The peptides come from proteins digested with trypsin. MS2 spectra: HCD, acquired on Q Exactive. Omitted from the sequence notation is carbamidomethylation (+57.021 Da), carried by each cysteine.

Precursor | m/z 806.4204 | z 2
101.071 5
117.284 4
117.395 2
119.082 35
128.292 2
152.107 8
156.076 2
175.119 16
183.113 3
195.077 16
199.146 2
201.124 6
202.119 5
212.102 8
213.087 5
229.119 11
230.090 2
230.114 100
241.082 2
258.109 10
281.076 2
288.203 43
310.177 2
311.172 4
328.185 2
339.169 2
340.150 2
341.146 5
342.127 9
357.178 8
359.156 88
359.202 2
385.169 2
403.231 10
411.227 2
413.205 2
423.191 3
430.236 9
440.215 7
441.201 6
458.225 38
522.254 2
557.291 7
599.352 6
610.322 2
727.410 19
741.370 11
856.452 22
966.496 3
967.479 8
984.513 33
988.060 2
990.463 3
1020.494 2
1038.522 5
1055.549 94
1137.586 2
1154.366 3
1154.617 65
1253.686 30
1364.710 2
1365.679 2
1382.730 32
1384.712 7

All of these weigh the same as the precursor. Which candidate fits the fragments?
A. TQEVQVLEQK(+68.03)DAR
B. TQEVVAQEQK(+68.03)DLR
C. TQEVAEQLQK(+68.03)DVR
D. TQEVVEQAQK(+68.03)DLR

B
A count of matched b and y ions gives 8 for A, 15 for B, 7 for C and 13 for D.

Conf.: very high
Interpreted peaks: 175.119 [y1] | 288.203 [y2] | 403.231 [y3] | 599.352 [y4] | 727.410 [y5] | 856.452 [y6] | 984.513 [y7] | 1055.549 [y8] | 1154.617 [y9] | 1253.686 [y10] | 1382.730 [y11] | 230.114 [b2] | 359.156 [b3] | 458.225 [b4] | 557.291 [b5] | 966.496 [y7-18] | 967.479 [y7-17] | 1038.522 [y8-17] | 1137.586 [y9-17] | 1364.710 [y11-18] | 212.102 [b2-18] | 213.087 [b2-17] | 341.146 [b3-18] | 342.127 [b3-17] | 440.215 [b4-18] | 441.201 [b4-17] | 610.322 [b6-18] | 202.119 [a2] | 199.146 [VV internal] | 201.124 [EV-28 internal] | 229.119 [EV internal] | 258.109 [QE internal] | 310.177 [EVV-18 internal] | 328.185 [EVV internal] | 339.169 [QEV-18 internal] | 357.178 [QEV internal] | 101.071 [Imm-Q]